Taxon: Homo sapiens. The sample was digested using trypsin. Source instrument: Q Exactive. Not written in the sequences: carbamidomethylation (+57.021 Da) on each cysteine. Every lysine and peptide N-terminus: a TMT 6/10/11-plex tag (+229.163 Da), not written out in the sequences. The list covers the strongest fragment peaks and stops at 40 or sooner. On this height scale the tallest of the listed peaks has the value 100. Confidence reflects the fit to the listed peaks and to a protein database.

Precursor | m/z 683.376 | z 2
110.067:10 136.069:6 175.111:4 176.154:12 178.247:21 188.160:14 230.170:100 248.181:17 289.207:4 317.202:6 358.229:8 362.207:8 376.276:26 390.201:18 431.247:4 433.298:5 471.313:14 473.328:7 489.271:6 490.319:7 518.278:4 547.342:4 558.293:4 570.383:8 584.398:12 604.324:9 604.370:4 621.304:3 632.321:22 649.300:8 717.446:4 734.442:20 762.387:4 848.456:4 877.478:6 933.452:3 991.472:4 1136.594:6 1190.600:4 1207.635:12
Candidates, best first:
1. CVCLGNGK 99%
Modifications: only the fixed ones
Calculated monoisotopic mass: 1364.7310 Da
Explained intensity: 44%
Backbone bonds with an ion: 7 of 7
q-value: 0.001
Organism: Homo sapiens
Measured neutral mass: 1364.737 Da
Residues whose order the peaks leave open: none
Assignments: 230.170 = tag ion; 362.207 = a1; 376.276 = y1; 390.201 = b1; 433.298 = y2; 489.271 = b2; 547.342 = y3; 621.304 = a3; 649.300 = b3; 717.446 = y5; 762.387 = b4; 877.478 = y6; 933.452 = b6